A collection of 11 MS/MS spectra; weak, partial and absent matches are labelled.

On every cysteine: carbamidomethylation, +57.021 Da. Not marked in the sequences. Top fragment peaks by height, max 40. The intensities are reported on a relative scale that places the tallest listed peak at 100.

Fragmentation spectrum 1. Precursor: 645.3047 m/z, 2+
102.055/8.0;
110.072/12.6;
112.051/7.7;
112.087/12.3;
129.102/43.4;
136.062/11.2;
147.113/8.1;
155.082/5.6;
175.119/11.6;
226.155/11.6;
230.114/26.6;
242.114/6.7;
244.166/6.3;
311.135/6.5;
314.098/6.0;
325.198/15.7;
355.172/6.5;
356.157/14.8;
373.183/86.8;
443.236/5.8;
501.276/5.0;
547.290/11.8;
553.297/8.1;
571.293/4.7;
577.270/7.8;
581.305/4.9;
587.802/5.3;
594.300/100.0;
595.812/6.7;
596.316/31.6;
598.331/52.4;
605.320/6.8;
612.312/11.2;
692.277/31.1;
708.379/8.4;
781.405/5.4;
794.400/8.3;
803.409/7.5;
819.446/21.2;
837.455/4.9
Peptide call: unidentified

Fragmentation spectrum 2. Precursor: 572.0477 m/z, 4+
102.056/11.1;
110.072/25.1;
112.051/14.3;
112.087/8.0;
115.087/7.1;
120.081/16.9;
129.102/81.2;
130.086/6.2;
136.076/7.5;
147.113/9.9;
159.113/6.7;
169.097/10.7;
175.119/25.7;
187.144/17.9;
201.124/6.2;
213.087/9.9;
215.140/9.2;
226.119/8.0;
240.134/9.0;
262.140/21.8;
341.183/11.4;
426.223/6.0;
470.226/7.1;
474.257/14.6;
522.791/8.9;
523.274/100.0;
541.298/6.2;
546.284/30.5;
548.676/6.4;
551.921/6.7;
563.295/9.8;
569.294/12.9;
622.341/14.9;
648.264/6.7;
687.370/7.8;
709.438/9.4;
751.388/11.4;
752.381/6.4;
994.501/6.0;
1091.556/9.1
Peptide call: unknown

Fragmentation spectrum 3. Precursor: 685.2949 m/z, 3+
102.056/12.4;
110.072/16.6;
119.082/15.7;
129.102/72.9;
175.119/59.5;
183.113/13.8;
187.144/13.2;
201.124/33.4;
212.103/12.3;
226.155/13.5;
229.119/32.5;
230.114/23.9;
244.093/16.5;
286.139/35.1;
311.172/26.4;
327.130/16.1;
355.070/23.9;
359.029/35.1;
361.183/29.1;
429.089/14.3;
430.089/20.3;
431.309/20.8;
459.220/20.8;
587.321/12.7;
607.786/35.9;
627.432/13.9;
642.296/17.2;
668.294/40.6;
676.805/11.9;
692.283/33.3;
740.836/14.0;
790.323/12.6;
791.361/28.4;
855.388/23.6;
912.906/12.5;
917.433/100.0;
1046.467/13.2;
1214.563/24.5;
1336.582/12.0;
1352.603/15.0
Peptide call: IDGATQSS[Phospho]PAEPKSEDADR
Match probability: 95%
Modifications: phosphorylation on S8
Peak labels: y8 at 917.433 | y1 at 175.119 | y11++ at 607.786 | b3 at 286.139 | a2 at 201.124 | y6 at 692.283 | b2 at 229.119 | y3 at 361.183 | y11 at 1214.563 | TQ internal at 230.114 | y8++ at 459.220 | y12-H3PO4++ at 642.296 | DGA internal at 244.093 | PK internal at 226.155 | y9 at 1046.467 | y14-NH3++ at 790.323 | imm(E) at 102.056 | TQ-H2O internal at 212.103

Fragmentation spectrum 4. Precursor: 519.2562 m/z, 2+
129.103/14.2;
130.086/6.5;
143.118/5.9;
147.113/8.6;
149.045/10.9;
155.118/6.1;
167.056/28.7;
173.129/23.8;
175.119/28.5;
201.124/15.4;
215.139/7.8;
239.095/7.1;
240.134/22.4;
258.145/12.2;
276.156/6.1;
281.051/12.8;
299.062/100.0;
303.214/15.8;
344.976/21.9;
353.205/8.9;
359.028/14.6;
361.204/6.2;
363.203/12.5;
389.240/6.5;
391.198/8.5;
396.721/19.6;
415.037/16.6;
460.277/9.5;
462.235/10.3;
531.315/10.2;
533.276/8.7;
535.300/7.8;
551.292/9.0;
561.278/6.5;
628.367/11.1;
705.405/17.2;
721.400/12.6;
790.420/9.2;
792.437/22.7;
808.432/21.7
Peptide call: unknown

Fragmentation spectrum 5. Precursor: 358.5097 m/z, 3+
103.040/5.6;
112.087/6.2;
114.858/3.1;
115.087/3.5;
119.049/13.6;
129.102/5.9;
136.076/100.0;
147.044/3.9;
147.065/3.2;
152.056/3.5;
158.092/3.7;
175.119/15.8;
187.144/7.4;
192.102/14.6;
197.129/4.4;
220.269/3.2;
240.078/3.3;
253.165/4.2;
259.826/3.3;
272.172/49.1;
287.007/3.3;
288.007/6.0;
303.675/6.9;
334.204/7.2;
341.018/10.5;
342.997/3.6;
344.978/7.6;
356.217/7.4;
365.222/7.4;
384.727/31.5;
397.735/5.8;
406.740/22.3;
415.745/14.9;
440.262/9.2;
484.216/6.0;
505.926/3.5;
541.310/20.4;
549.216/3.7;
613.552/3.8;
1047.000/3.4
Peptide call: YTLRTS[Phospho]PR
Match probability: 70%
Close rivals: YT[Phospho]LRTSPR, 10%; YTLRT[Phospho]SPR, 10%; Y[Phospho]TLRTSPR, 5%
Peak labels (top candidate): imm(Y) at 136.076 | y2 at 272.172 | y7-H3PO4++ at 406.740 | y1 at 175.119 | y6-H3PO4++ at 356.217 | imm(R-NH3) at 112.087 | y1-NH3 at 158.092

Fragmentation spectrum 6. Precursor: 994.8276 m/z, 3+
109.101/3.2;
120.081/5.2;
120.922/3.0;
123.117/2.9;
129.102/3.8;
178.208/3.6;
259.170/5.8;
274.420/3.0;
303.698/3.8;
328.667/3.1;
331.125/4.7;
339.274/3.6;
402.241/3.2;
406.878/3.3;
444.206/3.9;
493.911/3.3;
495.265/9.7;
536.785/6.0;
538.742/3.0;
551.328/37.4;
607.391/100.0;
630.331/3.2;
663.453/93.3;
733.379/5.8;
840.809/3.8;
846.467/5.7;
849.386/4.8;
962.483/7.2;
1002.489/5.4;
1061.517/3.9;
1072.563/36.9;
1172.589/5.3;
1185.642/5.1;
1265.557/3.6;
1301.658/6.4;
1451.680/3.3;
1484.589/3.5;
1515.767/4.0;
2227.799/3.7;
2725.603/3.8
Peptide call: no reliable match

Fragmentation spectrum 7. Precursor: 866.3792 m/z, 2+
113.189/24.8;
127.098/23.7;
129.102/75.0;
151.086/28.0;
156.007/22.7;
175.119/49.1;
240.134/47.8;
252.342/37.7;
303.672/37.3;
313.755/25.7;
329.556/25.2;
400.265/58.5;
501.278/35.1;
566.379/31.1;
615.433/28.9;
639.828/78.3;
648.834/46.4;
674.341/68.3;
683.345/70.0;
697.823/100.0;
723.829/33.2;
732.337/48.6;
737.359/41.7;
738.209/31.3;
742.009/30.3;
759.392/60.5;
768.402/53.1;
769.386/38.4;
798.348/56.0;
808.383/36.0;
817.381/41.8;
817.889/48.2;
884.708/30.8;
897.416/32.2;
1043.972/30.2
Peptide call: unknown

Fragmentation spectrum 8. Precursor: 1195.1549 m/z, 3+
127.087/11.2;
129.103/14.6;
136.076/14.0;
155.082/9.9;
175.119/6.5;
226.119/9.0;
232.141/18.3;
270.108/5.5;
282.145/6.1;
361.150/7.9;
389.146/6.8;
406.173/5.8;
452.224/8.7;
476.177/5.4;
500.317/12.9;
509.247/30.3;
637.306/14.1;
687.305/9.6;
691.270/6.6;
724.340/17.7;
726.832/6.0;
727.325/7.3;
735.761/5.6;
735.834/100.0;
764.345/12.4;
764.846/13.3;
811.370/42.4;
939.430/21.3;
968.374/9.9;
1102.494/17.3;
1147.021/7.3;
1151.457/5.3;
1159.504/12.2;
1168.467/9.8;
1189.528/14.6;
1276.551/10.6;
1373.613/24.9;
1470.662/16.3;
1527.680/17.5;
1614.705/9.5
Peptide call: QGGYSQSNYNS[Phospho]PGSGQNYSGPPSSYQSSQGGYGR
Match probability: 95%
Modifications: phosphorylation on S11
Peak labels: y14++ at 735.834 | y8 at 811.370 | y5 at 509.247 | y13 at 1373.613 | y9 at 939.430 | y2 at 232.141 | y7 at 724.340 | y15 at 1527.680 | y10 at 1102.494 | y14 at 1470.662 | y11 at 1189.528 | y6 at 637.306 | imm(Y) at 136.076 | y15++ isotope at 764.846 | y15++ at 764.345 | y23++ at 1159.504 | PG-CO internal at 127.087 | y12 at 1276.551 | PG internal at 155.082 | b9-NH3 at 968.374 | b11-H3PO4 at 1168.467 | y13++ at 687.305 | y16 at 1614.705 | y4 at 452.224 | y14-NH3++ at 727.325 | b4-NH3 at 389.146 | b7-NH3 at 691.270 | y1 at 175.119 | PPS internal at 282.145 | y14-H2O++ at 726.832 | b4 at 406.173 | b5-NH3 at 476.177

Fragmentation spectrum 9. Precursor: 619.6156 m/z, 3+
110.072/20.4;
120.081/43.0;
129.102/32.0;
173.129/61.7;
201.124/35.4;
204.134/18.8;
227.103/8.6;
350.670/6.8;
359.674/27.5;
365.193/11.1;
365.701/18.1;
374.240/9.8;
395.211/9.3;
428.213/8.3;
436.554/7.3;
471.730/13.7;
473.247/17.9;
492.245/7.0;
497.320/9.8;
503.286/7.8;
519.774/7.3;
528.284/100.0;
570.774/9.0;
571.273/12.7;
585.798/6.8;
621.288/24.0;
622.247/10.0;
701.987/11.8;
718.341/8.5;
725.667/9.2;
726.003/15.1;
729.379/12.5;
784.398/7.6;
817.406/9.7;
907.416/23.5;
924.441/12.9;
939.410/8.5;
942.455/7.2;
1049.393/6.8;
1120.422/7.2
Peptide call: FSKEEPVSS[Phospho]GPEEAVGK
Match probability: 80%
Close rivals: FSKEEPVS[Phospho]SGPEEAVGK, 15%
Peak labels (top candidate): imm(F) at 120.081 | y1-H2O at 129.102 | b6++ at 359.674 | b5 at 621.288 | y2 at 204.134 | y10-H3PO4++ at 471.730 | y7 at 729.379 | y7++ at 365.193 | y4 at 374.240 | b7 at 817.406 | b6 at 718.341 | y9-H3PO4++ at 428.213 | y5 at 503.286 | y10-H3PO4 at 942.455 | b4 at 492.245 | b6-H2O++ at 350.670

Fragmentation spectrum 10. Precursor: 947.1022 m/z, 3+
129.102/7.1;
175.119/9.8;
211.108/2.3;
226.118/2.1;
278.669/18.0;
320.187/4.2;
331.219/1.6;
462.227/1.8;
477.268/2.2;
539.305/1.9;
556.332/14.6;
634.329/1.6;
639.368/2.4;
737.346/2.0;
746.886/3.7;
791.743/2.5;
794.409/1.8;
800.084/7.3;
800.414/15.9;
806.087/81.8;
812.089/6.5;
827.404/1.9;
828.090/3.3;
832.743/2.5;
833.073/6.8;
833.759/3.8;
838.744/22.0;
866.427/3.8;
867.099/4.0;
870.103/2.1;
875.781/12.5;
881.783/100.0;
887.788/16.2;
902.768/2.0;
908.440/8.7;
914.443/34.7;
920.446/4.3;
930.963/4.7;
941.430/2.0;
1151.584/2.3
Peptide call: unidentified

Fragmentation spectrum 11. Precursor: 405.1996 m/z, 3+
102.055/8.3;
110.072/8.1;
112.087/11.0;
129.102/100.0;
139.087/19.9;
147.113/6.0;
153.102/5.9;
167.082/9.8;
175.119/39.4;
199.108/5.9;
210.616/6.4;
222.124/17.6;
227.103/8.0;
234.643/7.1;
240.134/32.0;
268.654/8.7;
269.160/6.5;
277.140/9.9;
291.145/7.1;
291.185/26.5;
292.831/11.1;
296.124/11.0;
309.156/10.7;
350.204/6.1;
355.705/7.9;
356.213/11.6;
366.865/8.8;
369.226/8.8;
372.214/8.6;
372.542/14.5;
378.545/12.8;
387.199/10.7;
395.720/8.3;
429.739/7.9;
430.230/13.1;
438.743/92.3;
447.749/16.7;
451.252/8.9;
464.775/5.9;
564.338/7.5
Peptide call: no peptide assigned

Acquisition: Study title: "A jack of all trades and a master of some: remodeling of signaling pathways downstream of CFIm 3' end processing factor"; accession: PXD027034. Sample organism: Homo sapiens. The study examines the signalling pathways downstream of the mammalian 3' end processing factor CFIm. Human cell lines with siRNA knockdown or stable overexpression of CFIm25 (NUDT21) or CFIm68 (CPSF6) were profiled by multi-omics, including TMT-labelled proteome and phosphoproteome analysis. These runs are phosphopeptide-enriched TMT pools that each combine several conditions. Instrument: Q Exactive HF.